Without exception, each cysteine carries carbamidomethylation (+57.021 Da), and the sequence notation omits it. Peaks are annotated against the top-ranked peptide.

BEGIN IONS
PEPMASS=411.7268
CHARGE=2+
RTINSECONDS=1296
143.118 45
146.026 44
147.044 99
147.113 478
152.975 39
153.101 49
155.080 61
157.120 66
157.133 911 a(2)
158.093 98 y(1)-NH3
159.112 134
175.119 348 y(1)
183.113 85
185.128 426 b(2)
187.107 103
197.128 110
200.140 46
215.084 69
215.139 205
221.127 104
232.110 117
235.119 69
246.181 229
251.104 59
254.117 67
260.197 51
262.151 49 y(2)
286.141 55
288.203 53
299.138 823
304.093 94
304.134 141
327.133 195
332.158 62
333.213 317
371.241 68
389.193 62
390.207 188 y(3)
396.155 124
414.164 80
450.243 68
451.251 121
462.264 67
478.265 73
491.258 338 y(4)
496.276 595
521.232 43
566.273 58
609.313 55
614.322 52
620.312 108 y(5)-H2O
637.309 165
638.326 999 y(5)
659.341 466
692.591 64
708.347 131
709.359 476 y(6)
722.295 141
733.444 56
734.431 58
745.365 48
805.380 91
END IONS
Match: LAFTQSR 0.99
Mods: none | Formula: C36H59N11O11 | Share of listed intensity explained: 37% | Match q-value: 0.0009 | Residues whose order the peaks leave open: none

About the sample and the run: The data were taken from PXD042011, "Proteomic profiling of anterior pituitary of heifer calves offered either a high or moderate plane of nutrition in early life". The material is from Bos taurus. The sample: material: anterior pituitary; time: 21 weeks of age. Protease for the digest: trypsin. Acquired on Q Exactive HF with HCD.